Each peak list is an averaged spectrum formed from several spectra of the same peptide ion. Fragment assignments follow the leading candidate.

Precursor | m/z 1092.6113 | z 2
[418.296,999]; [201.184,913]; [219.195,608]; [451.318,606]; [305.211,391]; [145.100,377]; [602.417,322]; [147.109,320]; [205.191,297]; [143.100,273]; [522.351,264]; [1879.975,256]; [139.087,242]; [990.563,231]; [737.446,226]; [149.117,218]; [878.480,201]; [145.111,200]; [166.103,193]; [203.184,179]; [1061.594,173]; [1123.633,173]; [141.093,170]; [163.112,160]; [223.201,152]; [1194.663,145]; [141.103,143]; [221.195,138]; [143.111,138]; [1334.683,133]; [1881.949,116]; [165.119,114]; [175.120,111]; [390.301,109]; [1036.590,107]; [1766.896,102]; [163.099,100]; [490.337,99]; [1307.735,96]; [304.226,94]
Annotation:
- y1 +K[iTRAQ8plex], 451.318
- y2 +A, 522.351
- y4 +SQ, 737.446
- y7 +GEI, 1036.590
- y8 +S, 1123.633
- y9 +A, 1194.663
- y10 +I, 1307.735
- b1 +[iTRAQ8plex]-L, 418.296
- b3 +AL, 602.417
- b6 +C[Carbamidomethyl]DI, 990.563
- b7 +A, 1061.594
- b10 +SGE, 1334.683
- a1, 390.301
- intact tag, 305.211
Proposed sequence: [iTRAQ8plex]-LALC[Carbamidomethyl]DIASGEISQAK[iTRAQ8plex] (99%)
Intensity explained: 40%
Cleavages seen: 10 of 14
Residues the ladder does not order: A2-L3, C4-D5, G9-E10, S12-Q13

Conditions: The sample was taken from Escherichia coli. MS/MS fragmentation: HCD.